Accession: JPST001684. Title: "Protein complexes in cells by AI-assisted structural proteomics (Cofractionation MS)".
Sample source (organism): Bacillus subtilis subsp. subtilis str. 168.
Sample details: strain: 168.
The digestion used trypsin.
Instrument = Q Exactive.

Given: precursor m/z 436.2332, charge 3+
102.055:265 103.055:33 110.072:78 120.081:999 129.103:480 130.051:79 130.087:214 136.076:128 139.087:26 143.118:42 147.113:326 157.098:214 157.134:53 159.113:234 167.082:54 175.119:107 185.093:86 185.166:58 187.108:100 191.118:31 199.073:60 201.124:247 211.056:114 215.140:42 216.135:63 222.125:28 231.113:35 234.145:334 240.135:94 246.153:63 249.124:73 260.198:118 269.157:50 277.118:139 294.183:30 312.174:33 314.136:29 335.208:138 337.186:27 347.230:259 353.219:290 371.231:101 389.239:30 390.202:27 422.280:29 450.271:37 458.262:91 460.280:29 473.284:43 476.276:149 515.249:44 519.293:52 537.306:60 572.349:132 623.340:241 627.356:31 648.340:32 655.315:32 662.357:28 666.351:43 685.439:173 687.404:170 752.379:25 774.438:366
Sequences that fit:
#1 EKLPSEFELSK: 99%
Formula: C59H95N13O20; Precursor mass error: -3.0 ppm; Bonds covered: 7 of 10; Measured neutral mass: 1305.678 Da; Order not fixed by the main ion series: E1-L3, P4-S5
Ion assignments: 102.055 = a1, 120.081 = imm(F), 129.103 = y1-H2O, 130.087 = y1-NH3, 147.113 = y1, 157.098 = int PS-CO, 167.082 = int PS-H2O, 185.093 = int PS, 201.124 = int LS, 216.135 = y2-H2O, 234.145 = y2, 240.135 = b2-H2O, 249.124 = int EF-CO, 269.157 = b5-H2O(2+), 277.118 = int EF, 312.174 = y5(2+), 314.136 = int PSE, 347.230 = y3, 353.219 = b3-H2O, 371.231 = b3, 390.202 = int FEL, 450.271 = b4-H2O, 458.262 = y4-H2O, 476.276 = y4, 537.306 = b5-H2O, 623.340 = y5, 666.351 = b6-H2O, 752.379 = y6